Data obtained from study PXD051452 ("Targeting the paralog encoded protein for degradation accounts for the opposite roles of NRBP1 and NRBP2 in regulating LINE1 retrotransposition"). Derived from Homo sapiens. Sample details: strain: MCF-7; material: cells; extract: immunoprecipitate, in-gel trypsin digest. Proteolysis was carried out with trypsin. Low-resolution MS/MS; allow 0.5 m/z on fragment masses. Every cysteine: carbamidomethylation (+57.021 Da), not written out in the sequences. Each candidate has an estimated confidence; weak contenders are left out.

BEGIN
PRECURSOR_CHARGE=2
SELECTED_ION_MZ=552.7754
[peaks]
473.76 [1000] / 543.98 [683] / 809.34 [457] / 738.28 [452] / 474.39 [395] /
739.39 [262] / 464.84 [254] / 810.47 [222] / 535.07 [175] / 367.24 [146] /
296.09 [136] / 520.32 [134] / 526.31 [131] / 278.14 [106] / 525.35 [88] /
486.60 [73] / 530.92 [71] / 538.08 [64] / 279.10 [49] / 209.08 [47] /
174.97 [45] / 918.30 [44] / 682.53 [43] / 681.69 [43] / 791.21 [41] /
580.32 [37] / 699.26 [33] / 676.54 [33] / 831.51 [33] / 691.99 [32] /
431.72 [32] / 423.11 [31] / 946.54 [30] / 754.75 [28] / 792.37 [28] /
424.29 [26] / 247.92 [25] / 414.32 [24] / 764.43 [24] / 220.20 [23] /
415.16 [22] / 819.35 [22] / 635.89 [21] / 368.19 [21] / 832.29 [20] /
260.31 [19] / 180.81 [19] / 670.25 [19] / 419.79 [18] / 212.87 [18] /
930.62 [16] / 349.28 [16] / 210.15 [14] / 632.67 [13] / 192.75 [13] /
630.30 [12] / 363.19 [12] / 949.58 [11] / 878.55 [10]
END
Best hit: SAHAGTYE(me)VR 90%
PTMs: methylation on E8 | Formula: C47H73N15O16 | Calculated mass: 1103.5360 Da | Share of listed intensity explained: 67% | Cleavages seen: 6 of 9 | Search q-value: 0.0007 | Protein match: Translocon-associated protein subunit delta (SSR4, P51571) | Observed mass: 1103.536 Da | Order not shown by the fragments: S1-A2, G5-T6, Y7-E8
Ions assigned:
174.97	y1
580.32	y4
738.28	y6
809.34	y7
946.54	y8
473.76	y8²⁺
296.09	b3
367.24	b4
525.35	b6
831.51	b8
464.84	y8-H2O²⁺
278.14	b3-H2O
543.98	p-H2O²⁺
368.19	b4+i
739.39	y6+i
810.47	y7+i